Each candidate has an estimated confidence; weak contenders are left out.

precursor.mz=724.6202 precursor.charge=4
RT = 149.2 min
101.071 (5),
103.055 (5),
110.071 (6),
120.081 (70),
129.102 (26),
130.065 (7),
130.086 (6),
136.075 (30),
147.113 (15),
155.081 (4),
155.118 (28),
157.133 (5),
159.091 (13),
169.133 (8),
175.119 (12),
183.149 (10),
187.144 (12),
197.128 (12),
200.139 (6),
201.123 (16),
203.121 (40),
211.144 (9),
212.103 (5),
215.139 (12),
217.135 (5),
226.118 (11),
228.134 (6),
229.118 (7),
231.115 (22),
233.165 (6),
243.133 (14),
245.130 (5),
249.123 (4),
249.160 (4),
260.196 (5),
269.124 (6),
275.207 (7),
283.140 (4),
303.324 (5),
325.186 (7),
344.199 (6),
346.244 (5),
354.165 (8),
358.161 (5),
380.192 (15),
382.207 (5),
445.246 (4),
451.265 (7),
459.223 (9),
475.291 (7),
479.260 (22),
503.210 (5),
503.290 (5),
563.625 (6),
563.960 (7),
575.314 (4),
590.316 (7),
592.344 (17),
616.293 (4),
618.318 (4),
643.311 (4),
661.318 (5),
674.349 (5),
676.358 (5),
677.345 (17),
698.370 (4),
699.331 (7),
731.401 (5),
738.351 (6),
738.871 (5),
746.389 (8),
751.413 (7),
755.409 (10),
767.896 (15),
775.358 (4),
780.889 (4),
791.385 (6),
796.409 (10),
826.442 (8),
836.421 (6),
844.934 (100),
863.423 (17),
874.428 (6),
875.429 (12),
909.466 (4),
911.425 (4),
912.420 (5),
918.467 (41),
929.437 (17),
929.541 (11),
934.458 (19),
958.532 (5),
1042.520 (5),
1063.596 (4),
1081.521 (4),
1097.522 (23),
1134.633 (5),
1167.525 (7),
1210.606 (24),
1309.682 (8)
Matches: unknown

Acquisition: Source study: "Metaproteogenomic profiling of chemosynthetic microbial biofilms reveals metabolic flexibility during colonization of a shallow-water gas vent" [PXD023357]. Experimental condition: organism: microbial mat metagenome (Epsilon- and Gammaproteobacteria); material: filamentous microbial biofilm; setting: shallow-water marine gas vent, about 3 m depth; extract: total protein, Laemmli buffer and urea, in-gel trypsin digest; method: label-free nanoLC-MS/MS, C18, Q Exactive HF, data-dependent acquisition. Proteolytic enzyme: trypsin.